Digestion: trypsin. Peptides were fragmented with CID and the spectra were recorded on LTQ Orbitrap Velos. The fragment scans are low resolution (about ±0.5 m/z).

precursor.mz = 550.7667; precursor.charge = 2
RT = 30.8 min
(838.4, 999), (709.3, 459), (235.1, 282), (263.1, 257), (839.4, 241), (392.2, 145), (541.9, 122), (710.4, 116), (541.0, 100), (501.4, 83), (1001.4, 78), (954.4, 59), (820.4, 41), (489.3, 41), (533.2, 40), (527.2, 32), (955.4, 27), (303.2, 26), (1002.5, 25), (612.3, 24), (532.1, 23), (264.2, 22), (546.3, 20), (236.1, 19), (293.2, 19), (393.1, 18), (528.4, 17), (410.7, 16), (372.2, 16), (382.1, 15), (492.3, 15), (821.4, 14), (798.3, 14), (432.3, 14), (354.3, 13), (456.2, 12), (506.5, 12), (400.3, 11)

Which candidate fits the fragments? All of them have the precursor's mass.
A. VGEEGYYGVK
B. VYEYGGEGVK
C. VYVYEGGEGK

B, sequence VYEYGGEGVK. Matched b and y ions by option: 5 for A, 13 for B and 5 for C.

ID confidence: 99%
Peak annotations: y3 303.2, y5 489.3, y7 709.3, y8 838.4, y9 1001.4, y9++ 501.4, b2 263.1, b3 392.2, b5 612.3, b7 798.3, b9 954.4, y8-H2O 820.4, a2 235.1, a4 527.2, precursor-H2O++ 541.9, b3 isotope 393.1, y7 isotope 710.4, y8 isotope 839.4, b9 isotope 955.4, y9 isotope 1002.5